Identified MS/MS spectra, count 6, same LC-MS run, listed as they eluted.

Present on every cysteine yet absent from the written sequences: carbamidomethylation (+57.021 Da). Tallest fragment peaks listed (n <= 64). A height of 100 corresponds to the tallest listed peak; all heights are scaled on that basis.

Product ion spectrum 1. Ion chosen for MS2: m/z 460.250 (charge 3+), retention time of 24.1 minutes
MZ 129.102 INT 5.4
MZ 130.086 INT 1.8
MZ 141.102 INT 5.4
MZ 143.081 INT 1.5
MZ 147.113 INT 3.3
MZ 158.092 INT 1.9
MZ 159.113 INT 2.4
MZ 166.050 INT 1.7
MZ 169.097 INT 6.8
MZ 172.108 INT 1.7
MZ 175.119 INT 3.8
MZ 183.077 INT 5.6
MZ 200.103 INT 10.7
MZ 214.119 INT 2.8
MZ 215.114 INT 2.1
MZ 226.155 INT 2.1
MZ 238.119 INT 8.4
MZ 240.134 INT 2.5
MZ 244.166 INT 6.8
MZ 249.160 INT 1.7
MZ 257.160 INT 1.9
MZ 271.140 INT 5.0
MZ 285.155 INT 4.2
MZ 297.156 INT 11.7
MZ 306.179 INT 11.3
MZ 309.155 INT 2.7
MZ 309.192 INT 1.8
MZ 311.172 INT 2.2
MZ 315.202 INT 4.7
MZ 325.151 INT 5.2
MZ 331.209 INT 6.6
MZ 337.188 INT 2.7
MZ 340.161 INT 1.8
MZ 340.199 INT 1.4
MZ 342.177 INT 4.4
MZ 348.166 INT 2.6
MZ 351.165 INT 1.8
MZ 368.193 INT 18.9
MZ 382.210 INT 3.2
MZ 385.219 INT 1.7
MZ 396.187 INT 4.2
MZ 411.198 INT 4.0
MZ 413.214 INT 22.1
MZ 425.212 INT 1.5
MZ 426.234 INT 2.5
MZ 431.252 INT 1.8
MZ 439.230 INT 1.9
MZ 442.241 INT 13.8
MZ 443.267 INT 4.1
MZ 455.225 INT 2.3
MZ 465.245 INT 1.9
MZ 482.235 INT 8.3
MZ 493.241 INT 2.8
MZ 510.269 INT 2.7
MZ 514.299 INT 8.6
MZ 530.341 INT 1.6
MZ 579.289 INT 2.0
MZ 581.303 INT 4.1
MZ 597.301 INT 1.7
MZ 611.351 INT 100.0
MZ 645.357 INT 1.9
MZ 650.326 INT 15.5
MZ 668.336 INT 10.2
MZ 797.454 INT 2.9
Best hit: AQAAAPASVPAQAPK with an M+1 precursor - 0.90
Cleavages seen: 12 of 14; Protein: Large ribosomal subunit protein eL29 (RPL29, P47914); Residues the ladder does not order: A1-Q2, A11-Q12
Assignments: 147.113 y1+; 244.166 y2+; 315.202 y3+; 514.299 y5+; 611.351 y6+; 306.179 y6++; 797.454 y8+; 200.103 b2+; 271.140 b3+; 342.177 b4+; 413.214 b5+; 510.269 b6+; 581.303 b7+; 668.336 b8+; 129.102 y1-H2O+; 130.086 y1-NH3+; 226.155 y2-H2O+; 426.234 y4-NH3+; 183.077 b2-NH3+; 325.151 b4-NH3+; 396.187 b5-NH3+; 493.241 b6-NH3+; 650.326 b8-H2O+; 172.108 a2+; 385.219 a5+; 141.102 internal AP-CO; 143.081 internal AA; 169.097 internal AP; 214.119 internal AAA; 240.134 internal AAP; 297.156 internal PAQ; 311.172 internal AAAP; 368.193 internal PAQA; 465.245 internal PAQAP

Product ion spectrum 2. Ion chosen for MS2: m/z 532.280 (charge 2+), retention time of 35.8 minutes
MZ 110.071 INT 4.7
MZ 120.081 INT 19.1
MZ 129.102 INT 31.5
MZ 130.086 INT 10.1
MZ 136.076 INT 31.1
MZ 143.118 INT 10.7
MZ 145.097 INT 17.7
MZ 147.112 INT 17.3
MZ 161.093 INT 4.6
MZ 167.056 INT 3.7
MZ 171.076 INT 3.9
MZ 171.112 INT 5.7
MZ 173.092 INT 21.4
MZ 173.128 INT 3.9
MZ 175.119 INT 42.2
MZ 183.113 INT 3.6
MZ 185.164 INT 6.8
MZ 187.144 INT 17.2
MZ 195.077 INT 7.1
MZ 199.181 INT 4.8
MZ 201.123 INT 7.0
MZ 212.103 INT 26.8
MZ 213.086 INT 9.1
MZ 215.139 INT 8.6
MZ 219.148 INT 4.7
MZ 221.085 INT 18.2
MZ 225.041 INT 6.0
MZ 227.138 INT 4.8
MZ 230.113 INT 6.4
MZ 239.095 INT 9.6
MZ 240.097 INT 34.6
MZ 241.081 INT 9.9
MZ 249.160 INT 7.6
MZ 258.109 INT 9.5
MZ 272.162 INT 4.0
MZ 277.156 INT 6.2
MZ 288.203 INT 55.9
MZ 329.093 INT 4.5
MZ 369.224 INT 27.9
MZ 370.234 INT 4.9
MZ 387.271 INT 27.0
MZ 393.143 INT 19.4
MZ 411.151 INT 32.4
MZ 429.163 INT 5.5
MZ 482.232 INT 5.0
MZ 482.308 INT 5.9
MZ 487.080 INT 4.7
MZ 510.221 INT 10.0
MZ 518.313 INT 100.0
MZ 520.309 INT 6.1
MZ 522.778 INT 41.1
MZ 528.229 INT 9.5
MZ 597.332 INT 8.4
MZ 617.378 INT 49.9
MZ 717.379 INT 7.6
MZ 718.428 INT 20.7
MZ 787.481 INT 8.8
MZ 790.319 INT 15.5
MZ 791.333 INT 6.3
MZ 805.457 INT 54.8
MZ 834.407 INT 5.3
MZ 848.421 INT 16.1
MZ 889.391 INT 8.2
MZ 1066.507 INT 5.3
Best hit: QESTVMVLR with an M+1 precursor - 0.90
Cleavages seen: 7 of 8; Protein: Poly(U)-binding-splicing factor PUF60 (PUF60, Q9UHX1); Residues the ladder does not order: Q1-E2
Assignments: 175.119 y1+; 288.203 y2+; 387.271 y3+; 518.313 y4+; 617.378 y5+; 718.428 y6+; 805.457 y7+; 258.109 b2+; 240.097 b2-H2O+; 241.081 b2-NH3+; 429.163 b4-NH3+; 528.229 b5-NH3+; 230.113 a2+; 522.778 prec-H2O++; 173.128 internal TV-CO; 183.113 internal TV-H2O; 201.123 internal TV

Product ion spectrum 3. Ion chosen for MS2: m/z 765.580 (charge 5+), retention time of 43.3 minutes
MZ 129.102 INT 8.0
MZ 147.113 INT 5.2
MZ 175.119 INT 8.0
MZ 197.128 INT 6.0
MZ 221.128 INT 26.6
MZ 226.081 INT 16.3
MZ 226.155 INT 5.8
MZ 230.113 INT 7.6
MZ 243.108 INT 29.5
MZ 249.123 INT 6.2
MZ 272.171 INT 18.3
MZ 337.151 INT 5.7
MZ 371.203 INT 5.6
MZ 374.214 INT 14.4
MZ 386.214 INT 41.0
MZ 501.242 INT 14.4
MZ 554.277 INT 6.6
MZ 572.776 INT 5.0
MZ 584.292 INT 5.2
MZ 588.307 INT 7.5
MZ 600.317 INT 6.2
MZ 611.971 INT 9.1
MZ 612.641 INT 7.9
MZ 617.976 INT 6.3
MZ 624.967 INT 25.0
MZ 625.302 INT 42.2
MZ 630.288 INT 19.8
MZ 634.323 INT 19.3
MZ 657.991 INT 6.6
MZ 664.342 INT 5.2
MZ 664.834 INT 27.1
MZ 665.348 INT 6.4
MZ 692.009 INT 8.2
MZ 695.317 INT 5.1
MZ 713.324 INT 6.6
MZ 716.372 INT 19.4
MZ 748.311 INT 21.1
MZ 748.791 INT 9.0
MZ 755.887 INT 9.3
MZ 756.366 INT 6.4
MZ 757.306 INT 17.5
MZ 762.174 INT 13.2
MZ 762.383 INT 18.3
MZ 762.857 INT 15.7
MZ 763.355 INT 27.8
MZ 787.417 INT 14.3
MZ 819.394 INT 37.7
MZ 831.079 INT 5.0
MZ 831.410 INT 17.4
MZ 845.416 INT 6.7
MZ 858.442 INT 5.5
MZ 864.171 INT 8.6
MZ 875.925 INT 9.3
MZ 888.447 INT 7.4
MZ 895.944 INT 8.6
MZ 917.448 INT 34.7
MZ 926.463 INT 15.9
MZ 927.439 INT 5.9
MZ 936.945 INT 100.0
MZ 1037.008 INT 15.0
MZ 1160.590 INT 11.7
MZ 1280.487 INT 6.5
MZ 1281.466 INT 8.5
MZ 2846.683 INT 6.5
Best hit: NQKPKPENQDESELLTVPDGWKEPAFSKEDNPR with an M+1 precursor - 0.90
Cleavages seen: 15 of 32; Protein: KRR1 small subunit processome component homolog (KRR1, Q13601); Residues the ladder does not order: N1-Q2, P4-E13, P18-D19, G20-E23, P24-F26, S27-K28
Assignments: 175.119 y1+; 272.171 y2+; 386.214 y3+; 501.242 y4+; 630.288 y5+; 845.416 y7+; 1160.590 y10+; 554.277 y14+++; 936.945 y16++; 624.967 y16+++; 657.991 y17+++; 1037.008 y18++; 243.108 b2+; 371.203 b3+; 762.857 b13++; 819.394 b14++; 875.925 b15++; 584.292 b15+++; 926.463 b16++; 617.976 b16+++; 888.447 b23+++; 226.081 b2-NH3+; 917.448 b16-H2O++; 197.128 internal VP; 226.155 internal KP; 713.324 internal PDGWKE; 625.302 y16+++ isotope; 763.355 b13++ isotope

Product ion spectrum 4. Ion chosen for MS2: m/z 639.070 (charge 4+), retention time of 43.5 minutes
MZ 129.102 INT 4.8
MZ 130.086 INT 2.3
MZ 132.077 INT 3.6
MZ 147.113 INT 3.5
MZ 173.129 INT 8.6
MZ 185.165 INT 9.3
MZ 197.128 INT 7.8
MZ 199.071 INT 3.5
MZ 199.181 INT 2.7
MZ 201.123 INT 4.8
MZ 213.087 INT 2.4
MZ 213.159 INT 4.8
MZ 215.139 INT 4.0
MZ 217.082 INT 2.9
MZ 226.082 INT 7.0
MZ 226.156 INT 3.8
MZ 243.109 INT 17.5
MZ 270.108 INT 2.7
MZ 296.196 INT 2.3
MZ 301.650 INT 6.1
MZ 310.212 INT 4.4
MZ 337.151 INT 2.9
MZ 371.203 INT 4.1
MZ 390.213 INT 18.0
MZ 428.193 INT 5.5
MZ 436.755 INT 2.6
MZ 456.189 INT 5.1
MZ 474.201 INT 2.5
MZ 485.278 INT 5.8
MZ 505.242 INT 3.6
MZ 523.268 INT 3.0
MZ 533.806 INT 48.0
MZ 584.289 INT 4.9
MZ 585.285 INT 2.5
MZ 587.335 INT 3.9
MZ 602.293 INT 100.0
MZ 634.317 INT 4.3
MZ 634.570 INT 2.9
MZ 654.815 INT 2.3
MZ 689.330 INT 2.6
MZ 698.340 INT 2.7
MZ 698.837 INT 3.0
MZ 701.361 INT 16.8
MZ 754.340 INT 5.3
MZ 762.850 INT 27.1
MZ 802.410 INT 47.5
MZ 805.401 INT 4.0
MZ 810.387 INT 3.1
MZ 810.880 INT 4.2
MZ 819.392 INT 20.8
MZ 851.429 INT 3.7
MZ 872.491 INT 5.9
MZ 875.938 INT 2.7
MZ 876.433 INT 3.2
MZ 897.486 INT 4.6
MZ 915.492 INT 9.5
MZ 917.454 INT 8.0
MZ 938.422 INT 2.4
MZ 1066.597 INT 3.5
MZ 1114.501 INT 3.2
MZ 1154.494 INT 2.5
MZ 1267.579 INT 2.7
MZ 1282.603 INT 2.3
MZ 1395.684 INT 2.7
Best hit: NQKPKPENQDESELLTVPDGWK with an M+1 precursor - 0.90
Cleavages seen: 11 of 21; Protein: KRR1 small subunit processome component homolog (KRR1, Q13601); Residues the ladder does not order: N1-Q2, P4-E11, S12-E13, G20-W21
Assignments: 147.113 y1+; 390.213 y3+; 505.242 y4+; 602.293 y5+; 301.650 y5++; 701.361 y6+; 802.410 y7+; 915.492 y8+; 243.109 b2+; 371.203 b3+; 654.815 b11++; 762.850 b13++; 819.392 b14++; 875.938 b15++; 584.289 b15+++; 129.102 y1-H2O+; 130.086 y1-NH3+; 897.486 y8-H2O+; 226.082 b2-NH3+; 689.330 b12-H2O++; 754.340 b13-NH3++; 810.387 b14-H2O++; 810.880 b14-NH3++; 917.454 b16-H2O++; 634.317 prec-H2O++++; 634.570 prec-NH3++++; 851.429 prec+++; 173.129 internal TV-CO; 197.128 internal VP; 199.071 internal ES-H2O; 201.123 internal TV; 213.087 internal PD; 215.139 internal LT; 217.082 internal ES; 226.156 internal KP; 270.108 internal PDG; 456.189 internal PDGW; 876.433 b15++ isotope

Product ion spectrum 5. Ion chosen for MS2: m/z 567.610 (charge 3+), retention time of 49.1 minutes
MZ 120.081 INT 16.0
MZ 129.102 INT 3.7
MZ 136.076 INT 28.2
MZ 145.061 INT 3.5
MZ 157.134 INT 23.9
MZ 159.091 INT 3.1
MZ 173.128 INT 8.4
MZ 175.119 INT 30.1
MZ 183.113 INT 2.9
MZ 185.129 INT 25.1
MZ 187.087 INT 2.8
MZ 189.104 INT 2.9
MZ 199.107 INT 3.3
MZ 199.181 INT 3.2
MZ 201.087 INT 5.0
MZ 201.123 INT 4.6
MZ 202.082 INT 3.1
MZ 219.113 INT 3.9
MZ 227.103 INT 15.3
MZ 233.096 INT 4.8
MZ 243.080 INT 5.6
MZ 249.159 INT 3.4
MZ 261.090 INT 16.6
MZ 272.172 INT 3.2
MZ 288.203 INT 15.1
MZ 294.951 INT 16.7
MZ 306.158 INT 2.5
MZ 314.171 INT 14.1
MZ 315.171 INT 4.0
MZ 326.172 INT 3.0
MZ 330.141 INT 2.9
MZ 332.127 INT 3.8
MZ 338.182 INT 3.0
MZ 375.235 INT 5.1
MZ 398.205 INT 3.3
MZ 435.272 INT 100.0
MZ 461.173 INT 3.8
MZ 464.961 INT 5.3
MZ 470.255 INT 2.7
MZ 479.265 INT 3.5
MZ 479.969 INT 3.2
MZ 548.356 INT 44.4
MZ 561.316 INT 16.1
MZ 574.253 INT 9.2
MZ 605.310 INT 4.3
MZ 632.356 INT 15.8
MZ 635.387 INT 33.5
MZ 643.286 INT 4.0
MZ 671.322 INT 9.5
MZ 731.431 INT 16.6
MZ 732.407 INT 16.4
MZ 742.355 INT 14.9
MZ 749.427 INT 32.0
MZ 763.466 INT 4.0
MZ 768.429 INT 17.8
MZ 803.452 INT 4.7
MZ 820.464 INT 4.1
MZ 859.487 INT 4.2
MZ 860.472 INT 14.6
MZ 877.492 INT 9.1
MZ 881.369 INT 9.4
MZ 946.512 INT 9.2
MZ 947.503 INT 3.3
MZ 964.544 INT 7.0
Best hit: IAEMEYSGANSIFLR - 0.90
Cleavages seen: 11 of 14; Protein: Bystin (BYSL, Q13895); Residues the ladder does not order: I1-A2, M4-E5, Y6-S7
Assignments: 175.119 y1+; 288.203 y2+; 435.272 y3+; 548.356 y4+; 635.387 y5+; 749.427 y6+; 820.464 y7+; 877.492 y8+; 185.129 b2+; 314.171 b3+; 574.253 b5+; 881.369 b8+; 732.407 y6-NH3+; 859.487 y8-H2O+; 946.512 y9-H2O+; 947.503 y9-NH3+; 157.134 a2+; 145.061 internal SG; 173.128 internal SI-CO; 183.113 internal SI-H2O; 201.087 internal AE; 201.123 internal SI; 202.082 internal NS; 233.096 internal EM-CO; 243.080 internal EM-H2O; 261.090 internal EM; 330.141 internal SGAN; 332.127 internal AEM; 461.173 internal AEME; 120.081 F immonium; 136.076 Y immonium

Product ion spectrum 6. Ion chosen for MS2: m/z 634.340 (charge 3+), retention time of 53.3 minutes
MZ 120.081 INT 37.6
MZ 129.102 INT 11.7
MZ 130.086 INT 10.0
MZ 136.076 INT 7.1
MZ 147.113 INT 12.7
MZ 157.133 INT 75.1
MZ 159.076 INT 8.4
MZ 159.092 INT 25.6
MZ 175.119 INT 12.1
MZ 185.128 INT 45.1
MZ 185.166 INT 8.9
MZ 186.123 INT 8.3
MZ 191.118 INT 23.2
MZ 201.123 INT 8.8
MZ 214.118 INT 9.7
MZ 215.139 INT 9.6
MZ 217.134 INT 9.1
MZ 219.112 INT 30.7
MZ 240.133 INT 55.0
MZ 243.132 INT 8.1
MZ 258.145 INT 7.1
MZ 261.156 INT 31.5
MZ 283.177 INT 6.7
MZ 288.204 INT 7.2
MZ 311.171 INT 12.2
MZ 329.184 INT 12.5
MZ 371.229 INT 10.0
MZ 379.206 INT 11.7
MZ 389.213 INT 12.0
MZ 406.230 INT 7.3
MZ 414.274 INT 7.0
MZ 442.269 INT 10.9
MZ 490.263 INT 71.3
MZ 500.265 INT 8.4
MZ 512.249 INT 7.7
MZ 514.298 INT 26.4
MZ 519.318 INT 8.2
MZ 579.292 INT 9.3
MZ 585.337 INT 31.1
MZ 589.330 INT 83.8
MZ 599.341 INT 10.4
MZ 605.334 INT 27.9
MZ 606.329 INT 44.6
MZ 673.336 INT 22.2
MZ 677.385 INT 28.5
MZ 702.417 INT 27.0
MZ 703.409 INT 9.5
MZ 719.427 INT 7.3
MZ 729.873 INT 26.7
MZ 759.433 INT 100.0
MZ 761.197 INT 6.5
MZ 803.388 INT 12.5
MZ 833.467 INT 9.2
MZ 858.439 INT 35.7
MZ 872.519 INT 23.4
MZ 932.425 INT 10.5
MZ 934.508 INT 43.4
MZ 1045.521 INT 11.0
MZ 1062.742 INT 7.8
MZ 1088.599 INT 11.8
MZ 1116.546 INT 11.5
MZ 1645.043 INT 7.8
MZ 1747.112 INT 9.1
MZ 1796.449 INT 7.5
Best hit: GTVIEVN(+0.98)VSELGLVTQGGK - 0.85 or GTVIEVNVSELGLVTQGGK with an M+1 precursor - 0.05
Deamidation and a 13C precursor both add about 1 Da.
Cleavages seen: 14 of 18; Protein: Ribosome biogenesis protein NSA2 homolog (NSA2, O95478); Residues the ladder does not order: G1-T2, N7-V8, S9-E10
Assignments under the best match: 147.113 y1+; 261.156 y3+; 389.213 y4+; 490.263 y5+; 589.330 y6+; 702.417 y7+; 759.433 y8+; 872.519 y9+; 1088.599 y11+; 159.076 b2+; 258.145 b3+; 371.229 b4+; 500.265 b5+; 599.341 b6+; 129.102 y1-H2O+; 130.086 y1-NH3+; 186.123 y2-H2O+; 585.337 y12-H2O++; 240.133 b3-H2O+; 311.171 internal VTQ-H2O; 329.184 internal VTQ; 442.269 internal LVTQ

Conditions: Species of origin: Homo sapiens. Proteolysis was carried out with trypsin. Fragmentation | HCD.